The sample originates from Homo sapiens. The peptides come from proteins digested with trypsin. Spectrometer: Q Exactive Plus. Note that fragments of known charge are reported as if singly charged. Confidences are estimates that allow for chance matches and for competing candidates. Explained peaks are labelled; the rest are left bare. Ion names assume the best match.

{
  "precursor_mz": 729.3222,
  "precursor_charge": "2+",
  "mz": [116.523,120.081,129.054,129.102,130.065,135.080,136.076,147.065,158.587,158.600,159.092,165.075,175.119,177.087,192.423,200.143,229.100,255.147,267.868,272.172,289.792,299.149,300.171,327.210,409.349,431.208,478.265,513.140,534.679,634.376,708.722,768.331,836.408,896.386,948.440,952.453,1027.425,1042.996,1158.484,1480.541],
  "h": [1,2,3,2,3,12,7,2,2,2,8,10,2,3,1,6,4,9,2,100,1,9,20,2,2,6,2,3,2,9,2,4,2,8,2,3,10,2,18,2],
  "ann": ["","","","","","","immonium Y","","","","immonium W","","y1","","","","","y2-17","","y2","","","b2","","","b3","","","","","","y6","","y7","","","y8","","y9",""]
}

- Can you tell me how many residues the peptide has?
  It has 11 residues.

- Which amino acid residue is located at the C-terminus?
  Arginine [R].

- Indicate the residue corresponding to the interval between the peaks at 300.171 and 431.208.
  They sit 131.037 apart, and that matches methionine (M) (residue mass 131.040).

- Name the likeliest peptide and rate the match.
  WLMMQSYMDPR, almost certain, 99%

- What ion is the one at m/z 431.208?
  Identity of m/z 431.208: b3 - the first 3 residues (WLM), charge 1+.

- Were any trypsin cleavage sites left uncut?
  No site was missed.

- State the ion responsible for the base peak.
  Ion: y2. m/z: 272.172. Corresponds to the last 2 residues (PR), charge 1+.

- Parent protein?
  Protein PRRC2C (PRRC2C, Q9Y520), residues 737 to 747.